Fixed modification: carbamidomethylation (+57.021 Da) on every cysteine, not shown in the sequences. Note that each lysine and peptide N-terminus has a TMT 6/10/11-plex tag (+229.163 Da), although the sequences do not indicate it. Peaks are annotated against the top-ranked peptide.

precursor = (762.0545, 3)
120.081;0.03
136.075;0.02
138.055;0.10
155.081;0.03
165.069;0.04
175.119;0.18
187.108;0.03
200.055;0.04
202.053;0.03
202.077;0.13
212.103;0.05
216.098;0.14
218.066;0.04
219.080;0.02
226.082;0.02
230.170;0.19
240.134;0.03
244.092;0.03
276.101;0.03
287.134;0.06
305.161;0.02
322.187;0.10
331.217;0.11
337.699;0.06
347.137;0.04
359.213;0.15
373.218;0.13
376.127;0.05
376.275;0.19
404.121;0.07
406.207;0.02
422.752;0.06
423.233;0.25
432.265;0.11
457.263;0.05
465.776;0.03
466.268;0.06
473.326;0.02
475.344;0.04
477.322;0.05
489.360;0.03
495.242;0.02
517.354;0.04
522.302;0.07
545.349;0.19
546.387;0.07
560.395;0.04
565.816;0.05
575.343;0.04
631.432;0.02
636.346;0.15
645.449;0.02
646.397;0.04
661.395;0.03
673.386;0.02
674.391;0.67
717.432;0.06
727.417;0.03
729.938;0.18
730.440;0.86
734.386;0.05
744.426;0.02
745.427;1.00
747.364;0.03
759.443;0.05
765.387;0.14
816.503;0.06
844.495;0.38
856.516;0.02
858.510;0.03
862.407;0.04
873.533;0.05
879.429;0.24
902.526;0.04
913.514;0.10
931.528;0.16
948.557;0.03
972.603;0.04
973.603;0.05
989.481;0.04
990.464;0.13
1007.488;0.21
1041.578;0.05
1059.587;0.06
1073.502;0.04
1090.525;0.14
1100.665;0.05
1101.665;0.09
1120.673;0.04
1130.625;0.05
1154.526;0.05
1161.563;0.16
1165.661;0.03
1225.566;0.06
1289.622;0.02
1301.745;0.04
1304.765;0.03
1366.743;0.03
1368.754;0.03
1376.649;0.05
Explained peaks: 175.12 [y1 +R], 322.19 [y2 +F], 423.23 [y3 +T], 522.30 [y4 +V], 636.35 [y5 +N], 765.39 [y6 +E], 879.43 [y7 +N], 1007.49 [y8 +Q], 1154.53 [y9 +M[Oxidation]], 1225.57 [y10 +A], 331.22 [b1 +T], 432.27 [b2 +T], 545.35 [b3 +I], 674.39 [b4 +E], 745.43 [b5 +A], 844.50 [b6 +V], 931.53 [b7 +S], 1059.59 [b8 +Q], 1130.63 [b9 +A], 305.16 [y2-NH3], 406.21 [y3-NH3], 862.41 [y7-NH3], 989.48 [y8-H2O], 990.46 [y8-NH3], 495.24 [y8-H2O 2+], 1090.53 [y9-CH4SO], 1161.56 [y10-CH4SO], 1289.62 [y11-CH4SO], 1376.65 [y12-CH4SO], 727.42 [b5-H2O], 913.51 [b7-H2O], 1041.58 [b8-H2O], 517.35 [a3], 646.40 [a4], 717.43 [a5], 816.50 [a6], 187.11 [VS internal], 216.10 [SQ internal], 219.08 [AM[Oxidation] internal], 226.08 [NE-H2O internal], 244.09 [NE internal], 276.10 [M[Oxidation]Q internal], 287.13 [SQA internal], 347.14 [QAM[Oxidation] internal], 120.08 [immonium F], 230.17 [cleaved tag]
Possible peptides: {"TTIEAVSQAM[Oxidation]QNENVTFR": "99%"}
Modified residues: oxidation on M10 | Elemental formula: C93[13C]4H159N26[15N]O34S | Explained intensity: 61% | Bond coverage: 17 of 17 | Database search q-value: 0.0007 | Neutral mass: 2283.142 Da | Residues whose order the peaks leave open: none

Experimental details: The specimen is from Chryseobacterium sp. P567. Conditions of this sample: strain: WX1; material: cells; time: 24 h; medium: doxycycline degradation medium. Proteolytic enzyme: trypsin. Acquisition: HCD on Orbitrap Exploris 480.